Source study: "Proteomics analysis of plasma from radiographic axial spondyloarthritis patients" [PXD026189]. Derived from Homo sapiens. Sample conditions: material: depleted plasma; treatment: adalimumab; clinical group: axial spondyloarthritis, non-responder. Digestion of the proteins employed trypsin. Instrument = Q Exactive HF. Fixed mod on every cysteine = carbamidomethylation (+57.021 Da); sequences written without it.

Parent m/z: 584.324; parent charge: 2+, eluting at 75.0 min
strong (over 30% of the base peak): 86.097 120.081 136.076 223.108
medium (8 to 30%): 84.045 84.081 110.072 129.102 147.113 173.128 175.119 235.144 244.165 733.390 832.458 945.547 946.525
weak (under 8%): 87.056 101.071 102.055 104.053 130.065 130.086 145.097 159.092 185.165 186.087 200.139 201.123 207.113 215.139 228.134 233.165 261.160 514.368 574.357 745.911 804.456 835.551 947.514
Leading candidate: KVEGTAFVIFG - 0.50; else something else - 0.50
Labelled peaks:
84.05,E-H2O immonium
84.08,K-NH3 immonium
86.10,L/I immonium
102.06,E immonium
120.08,F immonium
223.11,y2
233.17,int IF-CO
261.16,int IF
733.39,b7
804.46,a8
832.46,b8
945.55,b9